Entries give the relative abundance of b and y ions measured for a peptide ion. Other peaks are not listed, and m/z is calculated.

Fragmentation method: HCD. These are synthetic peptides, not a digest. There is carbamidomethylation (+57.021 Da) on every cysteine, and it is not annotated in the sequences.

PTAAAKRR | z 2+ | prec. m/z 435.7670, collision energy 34
(175.119, 100) = y1
(199.108, 23) = b2
(265.680, 3) = y4++
(270.145, 13) = b3
(301.198, 6) = y5++
(331.220, 7) = y2
(336.717, 27) = y6++
(341.182, 9) = b4
(387.241, 51) = y7++
(412.219, 5) = b5
(459.315, 6) = y3
(530.352, 11) = y4
(601.389, 14) = y5
(672.426, 27) = y6
(696.415, 23) = b7
(773.474, 19) = y7

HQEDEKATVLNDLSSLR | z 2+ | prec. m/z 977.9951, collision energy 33
(175.119, 22) = y1
(266.125, 100) = b2
(288.203, 4) = y2
(375.235, 6) = y3
(395.167, 23) = b3
(462.267, 14) = y4
(510.194, 48) = b4
(575.351, 81) = y5
(639.237, 38) = b5
(658.880, 5) = y12++
(690.378, 12) = y6
(690.823, 1) = b12++
(723.402, 2) = y13++
(767.332, 36) = b6
(780.915, 2) = y14++
(804.421, 32) = y7
(838.369, 13) = b7
(845.436, 7) = y15++
(909.466, 38) = y16++
(917.505, 63) = y8
(939.417, 9) = b8
(1016.573, 38) = y9
(1038.485, 14) = b9
(1117.621, 67) = y10
(1151.569, 9) = b10
(1188.658, 91) = y11
(1265.612, 2) = b11
(1316.753, 34) = y12
(1380.639, 9) = b12
(1445.796, 21) = y13
(1493.723, 2) = b13
(1560.823, 18) = y14
(1689.865, 23) = y15

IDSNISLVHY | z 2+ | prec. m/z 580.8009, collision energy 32
(182.081, 6) = y1
(229.118, 13) = b2
(316.150, 16) = b3
(319.140, 100) = y2
(418.208, 24) = y3
(430.193, 16) = b4
(531.293, 12) = y4
(543.277, 10) = b5
(618.325, 62) = y5
(731.409, 15) = y6
(845.452, 14) = y7

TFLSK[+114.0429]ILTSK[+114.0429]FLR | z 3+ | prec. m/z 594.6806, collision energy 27
(175.119, 6) = y1
(249.123, 43) = b2
(288.203, 3) = y2
(339.208, 2) = y4++
(362.207, 6) = b3
(382.724, 5) = y5++
(402.734, 1) = b6++
(433.248, 12) = y6++
(435.271, 8) = y3
(449.239, 2) = b4
(459.276, 1) = b7++
(489.790, 6) = y7++
(546.332, 2) = y8++
(667.401, 13) = y9++
(677.409, 7) = y4
(691.377, 3) = b5
(710.917, 51) = y10++
(764.441, 16) = y5
(767.459, 100) = y11++
(804.461, 7) = b6
(840.993, 6) = y12++
(865.489, 28) = y6
(917.545, 4) = b7
(978.573, 20) = y7
(1091.657, 9) = y8

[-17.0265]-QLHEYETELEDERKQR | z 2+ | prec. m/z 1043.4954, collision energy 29
(175.119, 28) = y1
(303.178, 7) = y2
(362.182, 20) = b3
(431.272, 15) = y3
(491.225, 41) = b4
(587.374, 22) = y4
(652.334, 7) = y10++
(654.288, 22) = b5
(716.416, 100) = y5
(783.331, 31) = b6
(798.387, 43) = y12++
(831.443, 18) = y6
(862.908, 6) = y13++
(884.378, 7) = b7
(931.437, 12) = y14++
(956.440, 7) = b15++
(960.486, 4) = y7
(1073.570, 15) = y8
(1126.505, 10) = b9
(1255.548, 14) = b10
(1303.660, 12) = y10
(1370.575, 56) = b11
(1432.703, 5) = y11
(1499.617, 8) = b12
(1595.766, 4) = y12
(1911.872, 7) = b15

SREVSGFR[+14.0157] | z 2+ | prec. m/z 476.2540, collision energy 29
(189.135, 84) = y1
(244.140, 18) = b2
(373.183, 9) = b3
(393.224, 25) = y3
(432.738, 7) = y7++
(480.257, 63) = y4
(579.325, 46) = y5
(616.305, 19) = b6
(708.367, 100) = y6
(763.373, 58) = b7

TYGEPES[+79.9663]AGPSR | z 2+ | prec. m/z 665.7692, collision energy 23
(175.119, 1) = y1
(265.118, 38) = b2
(322.140, 14) = b3
(359.204, 3) = y3
(416.225, 8) = y4
(440.682, 22) = y8++
(451.182, 49) = b4
(487.262, 3) = y5
(533.714, 9) = y10++
(615.245, 9) = y11++
(654.261, 4) = y6
(677.278, 2) = b6
(880.356, 100) = y8
(915.313, 2) = b8
(1009.399, 3) = y9
(1066.420, 49) = y10

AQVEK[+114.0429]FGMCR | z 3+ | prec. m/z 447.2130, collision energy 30
(175.119, 10) = y1
(200.103, 45) = b2
(233.599, 1) = y3++
(262.109, 2) = y4++
(299.171, 7) = b3
(335.150, 18) = y2
(335.644, 1) = y5++
(456.713, 14) = y6++
(466.190, 18) = y3
(521.234, 4) = y7++
(523.212, 100) = y4
(570.768, 7) = y8++
(670.280, 78) = y5
(912.418, 15) = y6
(1041.460, 4) = y7

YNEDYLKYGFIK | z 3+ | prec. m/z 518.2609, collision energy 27
(147.113, 16) = y1
(260.197, 4) = y2
(278.114, 11) = b2
(378.226, 7) = y6++
(407.156, 1) = b3
(407.265, 2) = y3
(434.768, 4) = y7++
(464.287, 10) = y4
(516.300, 19) = y8++
(522.183, 6) = b4
(573.813, 14) = y9++
(627.350, 22) = y5
(638.335, 49) = y10++
(685.246, 2) = b5
(695.356, 100) = y11++
(755.445, 14) = y6
(868.529, 8) = y7
(1031.592, 4) = y8
(1146.619, 6) = y9

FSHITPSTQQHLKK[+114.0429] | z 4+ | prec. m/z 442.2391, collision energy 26
(235.108, 2) = b2
(243.129, 1) = b4++
(261.156, 12) = y1
(293.653, 24) = b5++
(320.200, 2) = y4++
(342.179, 7) = b6++
(372.167, 27) = b3
(384.230, 1) = y5++
(385.695, 3) = b7++
(389.251, 9) = y2
(394.219, 33) = y9+++
(427.902, 3) = y10+++
(436.219, 1) = b8++
(448.259, 5) = y6++
(485.251, 14) = b4
(498.783, 29) = y7++
(502.335, 6) = y3
(511.283, 4) = y12+++
(540.294, 24) = y13+++
(542.299, 36) = y8++
(586.298, 22) = b5
(590.825, 100) = y9++
(639.394, 8) = y4
(641.349, 8) = y10++
(697.891, 4) = y11++
(753.397, 1) = b13++
(767.452, 3) = y5
(770.383, 2) = b7
(996.559, 1) = y7
(1083.591, 1) = y8

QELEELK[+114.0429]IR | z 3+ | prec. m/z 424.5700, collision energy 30
(175.119, 34) = y1
(258.108, 11) = b2
(265.674, 5) = y3++
(288.203, 100) = y2
(322.216, 10) = y4++
(371.193, 10) = b3
(500.235, 8) = b4
(507.801, 2) = y7++
(530.341, 79) = y3
(629.278, 7) = b5
(643.425, 27) = y4
(742.362, 2) = b6
(772.468, 23) = y5
(901.510, 10) = y6